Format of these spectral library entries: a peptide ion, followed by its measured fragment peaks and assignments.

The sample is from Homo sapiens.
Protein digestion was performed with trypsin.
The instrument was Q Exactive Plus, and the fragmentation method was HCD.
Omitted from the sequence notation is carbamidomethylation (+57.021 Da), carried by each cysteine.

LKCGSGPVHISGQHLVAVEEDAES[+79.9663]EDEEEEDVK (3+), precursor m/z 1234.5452
110.072 <36> (immonium H)
129.102 <100> (y1-H2O)
130.086 <20> (y1-NH3)
147.113 <33> (y1)
223.155 <7> (int. HI-CO)
241.082 <11> (int. EE-H2O)
242.186 <16> (b2)
245.076 <8> (int. ED)
246.181 <52> (y2)
251.150 <11> (int. HI)
259.092 <8> (int. EE)
305.091 <7> (int. CGS)
317.128 <7>
361.207 <15> (y3)
374.110 <7>
402.217 <16> (b3)
490.252 <14> (y4)
523.262 <13>
609.277 <15>
619.290 <14> (y5)
622.328 <6>
665.817 <15>
715.355 <11>
715.867 <29>
721.358 <7> (b14-NH3^2)
729.866 <48> (b14^2)
748.332 <9> (y6)
750.875 <10>
763.902 <6>
772.410 <41>
777.899 <8> (b15-NH3^2)
779.398 <9>
786.408 <56> (b15^2)
799.417 <10> (b8)
821.943 <17>
826.935 <7> (b16-H2O^2)
827.438 <10> (b16-H2O^2 M+1)
835.941 <50> (b16^2)
871.461 <53> (b17^2)
877.378 <15> (y7)
906.994 <7>
920.995 <24> (b18^2)
936.466 <14> (b9)
985.513 <15> (b19^2)
992.398 <8> (y8)
1049.554 <15> (b10)
1050.022 <7>
1050.545 <15>
1107.556 <11> (b21^2)
1108.545 <9>
1121.447 <7> (y9)
1143.067 <8> (b22^2)
1190.479 <8> (y10-H3PO4)
1196.198 <8>
1196.877 <6>
1201.872 <12> (prec-H3PO4^3)
1319.502 <8> (y11-H3PO4)
1321.684 <10>
1322.664 <7>
1390.552 <12> (y12-H3PO4)
1505.573 <8> (y13-H3PO4)
1679.709 <7>
1763.662 <7> (y15-H3PO4)
1933.776 <10> (y17-H3PO4)
ID confidence: very high

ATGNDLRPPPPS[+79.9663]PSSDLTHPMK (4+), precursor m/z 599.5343
100.076 <86>
103.039 <9>
110.061 <31>
110.071 <97> (immonium H)
112.088 <20> (immonium R-NH3)
115.087 <14>
116.071 <8>
120.081 <17>
126.055 <16>
127.050 <9>
127.086 <37>
129.102 <66> (y1-H2O)
130.086 <29> (y1-NH3)
141.066 <8>
145.097 <100> (a2)
147.113 <40> (y1)
155.081 <26> (b2-H2O)
157.097 <9>
157.109 <8>
167.082 <18>
173.092 <54> (b2)
175.120 <21>
195.113 <18>
201.105 <17>
201.123 <8>
202.108 <25>
212.103 <15> (b3-H2O)
226.119 <16>
229.101 <17>
235.119 <15>
251.150 <9>
252.063 <17>
253.166 <16>
270.193 <8>
278.154 <16> (y2)
287.099 <9> (int. GND)
318.659 <25>
327.170 <52>
367.186 <28>
375.206 <95> (y3)
375.698 <66>
377.694 <9>
382.689 <12>
424.225 <24>
458.241 <16>
462.241 <8>
492.293 <15>
494.256 <16> (y4-H2O)
512.266 <16> (y4)
556.284 <59>
556.775 <14> (y10^2)
590.310 <8>
605.281 <15>
613.312 <18> (y5)
614.326 <17>
653.340 <16>
727.419 <8>
841.426 <15> (y7)
886.523 <22>
904.421 <8>
928.459 <18> (y8)
1015.496 <19> (y9)
1209.567 <21>
1278.615 <21> (y12-H3PO4)
ID confidence: very high

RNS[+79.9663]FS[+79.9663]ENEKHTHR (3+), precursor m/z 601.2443
102.055 <25> (immonium E)
110.071 <72> (immonium H)
111.021 <6>
112.087 <31> (immonium R-NH3)
115.087 <8>
129.102 <100>
130.086 <7>
145.097 <10>
153.102 <11>
157.108 <8> (y1-H2O)
172.126 <7>
175.118 <87> (y1)
181.095 <7>
211.751 <7>
231.123 <31>
239.112 <6>
242.149 <12>
254.124 <8> (b2-NH3)
271.151 <22> (b2)
275.646 <25> (y4^2)
278.148 <6>
307.129 <6>
312.177 <23> (y2)
366.823 <7>
395.207 <8> (y3-H2O)
413.225 <58> (y3)
426.201 <7>
435.209 <7>
498.314 <13>
511.769 <21>
512.266 <33>
529.924 <14>
535.295 <10>
535.923 <37>
542.254 <7>
550.281 <44> (y4)
581.349 <13>
597.289 <10>
678.375 <11> (y5)
684.326 <38>
828.423 <10>
926.475 <10>
927.467 <10>
928.383 <9>
928.964 <8>
1019.259 <7>
ID confidence: very high

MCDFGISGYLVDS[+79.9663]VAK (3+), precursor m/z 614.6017
101.071 <3>
102.055 <3>
103.039 <7>
104.053 <8> (immonium M)
110.071 <4>
111.044 <3>
119.050 <6>
120.081 <9> (immonium F)
129.102 <11> (y1-H2O)
130.087 <6> (y1-NH3)
133.043 <5> (immonium C(cam))
133.086 <9>
136.076 <100> (immonium Y)
141.102 <4>
143.118 <2>
145.061 <3> (int. SG)
147.112 <10> (y1)
149.074 <3>
173.128 <3>
175.119 <3>
183.112 <2>
185.165 <8>
193.097 <9> (int. GY-CO)
200.139 <2> (y2-H2O)
201.123 <4> (y2-NH3)
218.149 <13> (y2)
221.091 <3> (int. GY)
226.154 <4>
235.107 <2> (int. DF-CO)
240.133 <4> (int. GIS-H2O)
249.160 <7> (int. YL-CO)
256.128 <6>
258.145 <2> (int. GIS)
263.104 <2> (int. DF)
276.063 <10> (int. CD)
277.154 <3> (int. YL)
284.123 <12>
292.078 <5> (b2)
308.123 <7> (int. SGY)
317.217 <5> (y3)
320.123 <5> (int. DFG)
334.176 <2> (int. GYL)
355.159 <3>
355.197 <3>
383.191 <4>
386.238 <11> (y4-H3PO4)
397.152 <6>
397.208 <4>
407.105 <7> (b3)
423.131 <2> (int. CDF)
454.225 <3>
480.153 <5> (int. CDFG)
501.266 <32> (y5-H3PO4)
567.311 <3> (y11-H3PO4^2)
582.324 <2>
599.243 <4> (y5)
600.335 <31> (y6-H3PO4)
611.195 <14> (b5)
698.312 <12> (y6)
713.419 <15> (y7-H3PO4)
737.225 <2>
811.398 <7> (y7)
868.329 <3> (b8)
876.480 <2> (y8-H3PO4)
ID confidence: very high